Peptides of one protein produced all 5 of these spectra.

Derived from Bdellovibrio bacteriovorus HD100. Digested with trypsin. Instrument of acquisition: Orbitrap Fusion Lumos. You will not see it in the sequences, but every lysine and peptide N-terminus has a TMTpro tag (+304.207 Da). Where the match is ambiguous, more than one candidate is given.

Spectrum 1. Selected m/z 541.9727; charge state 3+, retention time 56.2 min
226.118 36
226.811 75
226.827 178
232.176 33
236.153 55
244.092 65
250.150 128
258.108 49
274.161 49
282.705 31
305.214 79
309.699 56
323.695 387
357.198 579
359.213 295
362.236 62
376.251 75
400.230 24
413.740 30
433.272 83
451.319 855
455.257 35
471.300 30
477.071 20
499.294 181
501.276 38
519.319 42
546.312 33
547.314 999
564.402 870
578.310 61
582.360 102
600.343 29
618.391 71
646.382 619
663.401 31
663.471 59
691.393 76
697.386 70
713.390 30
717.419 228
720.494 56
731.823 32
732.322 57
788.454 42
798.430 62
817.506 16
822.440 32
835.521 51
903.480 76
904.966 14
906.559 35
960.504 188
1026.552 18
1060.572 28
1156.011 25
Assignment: GHVDLTDMK [very strong, 99%]
Assignments:
  250.150 b2²⁺
  305.214 whole tag
  357.198 b4²⁺
  362.236 b1
  413.740 b5²⁺
  451.319 y1
  455.257 b6-H2O²⁺
  471.300 a2
  499.294 b2
  582.360 y2
  697.386 y3
  713.390 b4
  798.430 y4
  1026.552 y6
Looks chimeric with: AGNVAADGVIK, charge 3, m/z 541.66; its peaks: b2 433.272, b3 547.314, y2 564.402, b4 646.382, y3 663.471, b5 717.419, y4 720.494, b6 788.454, y5 835.521, b7 903.480, y6 906.559, b8 960.504

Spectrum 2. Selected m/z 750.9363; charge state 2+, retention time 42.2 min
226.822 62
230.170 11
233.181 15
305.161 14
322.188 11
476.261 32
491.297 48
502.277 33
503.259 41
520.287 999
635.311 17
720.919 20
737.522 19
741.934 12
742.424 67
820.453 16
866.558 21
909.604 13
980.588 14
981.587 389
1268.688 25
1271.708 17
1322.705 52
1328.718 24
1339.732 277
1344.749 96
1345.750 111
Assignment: KEDPTFR [strong, 95%]
Assignments:
  305.161 y2-NH3
  322.188 y2
  502.277 y4-H2O
  503.259 y4-NH3
  520.287 y4
  635.311 y5
  737.522 b1
  741.934 p-H2O²⁺
  742.424 p-NH3²⁺
  866.558 b2
  981.587 b3

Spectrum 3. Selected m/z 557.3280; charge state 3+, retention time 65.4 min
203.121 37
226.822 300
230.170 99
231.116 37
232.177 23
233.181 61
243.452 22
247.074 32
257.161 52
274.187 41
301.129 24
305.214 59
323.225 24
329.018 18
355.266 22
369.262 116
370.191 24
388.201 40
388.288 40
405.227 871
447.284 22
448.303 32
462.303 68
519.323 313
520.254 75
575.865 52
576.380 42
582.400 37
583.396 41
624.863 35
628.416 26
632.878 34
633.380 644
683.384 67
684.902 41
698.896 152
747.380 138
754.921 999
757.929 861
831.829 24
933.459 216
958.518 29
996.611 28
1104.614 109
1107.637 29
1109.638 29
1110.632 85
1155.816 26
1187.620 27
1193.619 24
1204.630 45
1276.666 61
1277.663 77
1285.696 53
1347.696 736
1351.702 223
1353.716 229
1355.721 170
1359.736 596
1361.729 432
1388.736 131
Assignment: KWNIDMVR [very strong, 99%]
Assignments:
  257.161 y2-NH3
  274.187 y2
  305.214 whole tag
  369.262 b1²⁺
  388.201 y3-NH3
  405.227 y3
  462.303 b2²⁺
  519.323 b3²⁺
  520.254 y4
  575.865 b4²⁺
  624.863 b5-NH3²⁺
  633.380 b5²⁺
  698.896 b6²⁺
  747.380 y6
  933.459 y7

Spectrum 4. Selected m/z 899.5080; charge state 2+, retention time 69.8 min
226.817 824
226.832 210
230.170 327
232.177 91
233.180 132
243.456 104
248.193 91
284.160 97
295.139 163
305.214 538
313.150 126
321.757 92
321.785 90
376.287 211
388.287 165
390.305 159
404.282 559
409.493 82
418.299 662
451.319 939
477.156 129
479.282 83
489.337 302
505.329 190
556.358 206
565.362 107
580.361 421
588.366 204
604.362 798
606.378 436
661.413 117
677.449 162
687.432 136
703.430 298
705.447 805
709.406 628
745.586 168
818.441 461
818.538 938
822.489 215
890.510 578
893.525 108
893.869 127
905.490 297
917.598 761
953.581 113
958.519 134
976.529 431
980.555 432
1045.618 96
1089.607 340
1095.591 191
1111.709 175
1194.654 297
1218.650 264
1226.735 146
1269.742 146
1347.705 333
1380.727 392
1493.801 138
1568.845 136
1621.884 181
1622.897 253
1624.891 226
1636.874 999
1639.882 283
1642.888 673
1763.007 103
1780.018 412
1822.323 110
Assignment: LADVDSAIEEK [very strong, 99%]
Assignments:
  305.214 whole tag
  390.305 a1
  418.299 b1
  451.319 y1
  489.337 b2
  580.361 y2
  604.362 b3
  703.430 b4
  709.406 y3
  822.489 y4
  890.510 p-H2O²⁺
  893.525 y5
  905.490 b6
  958.519 b7-H2O
  976.529 b7
  980.555 y6
  1089.607 b8
  1095.591 y7
  1194.654 y8
  1218.650 b9
  1347.705 b10
  1380.727 y10
Looks chimeric with: VTTVLVPSQLQDKNNK, charge 3, m/z 899.54; its peaks: b2 505.329, y2 565.362, b3 606.378, b4 705.447, b6 917.598, y4 1111.709, y5 1226.735, y10 1780.018

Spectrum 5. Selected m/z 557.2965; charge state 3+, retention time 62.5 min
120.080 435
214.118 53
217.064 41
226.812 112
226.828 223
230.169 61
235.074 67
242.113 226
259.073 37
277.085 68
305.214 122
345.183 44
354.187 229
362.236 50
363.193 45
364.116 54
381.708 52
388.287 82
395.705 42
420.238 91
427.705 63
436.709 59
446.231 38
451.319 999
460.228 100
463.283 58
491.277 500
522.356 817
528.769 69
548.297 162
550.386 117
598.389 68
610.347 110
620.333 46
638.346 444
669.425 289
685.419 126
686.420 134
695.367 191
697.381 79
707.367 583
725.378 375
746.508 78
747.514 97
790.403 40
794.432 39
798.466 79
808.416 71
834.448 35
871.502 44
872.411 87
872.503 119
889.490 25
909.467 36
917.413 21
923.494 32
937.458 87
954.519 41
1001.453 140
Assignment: GEFSM(ox)EFAK [very strong, 99%]
Assignments:
  120.080 immonium F
  217.064 internal-SM(ox)-H2O
  235.074 internal-SM(ox)
  259.073 internal-M(ox)E-H2O
  277.085 internal-M(ox)E
  305.214 whole tag
  362.236 b1
  364.116 internal-SM(ox)E
  451.319 y1
  463.283 a2
  491.277 b2
  522.356 y2
  610.347 a3
  620.333 b3-H2O
  638.346 b3
  669.425 y3
  697.381 a4
  707.367 b4-H2O
  725.378 b4
  798.466 y4
  808.416 b5-CH4SO
  872.411 b5
  937.458 b6-CH4SO
  1001.453 b6

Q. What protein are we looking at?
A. Elongation factor G 2 (fusA2, Q6MP77).

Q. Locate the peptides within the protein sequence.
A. KWNIDMVR (4-11), GHVDLTDMK (177-185), LADVDSAIEEK (221-231), KEDPTFR (432-438), GEFSMEFAK (669-677).

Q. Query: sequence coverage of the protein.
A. They account for 44 of the protein's 702 residues (6%).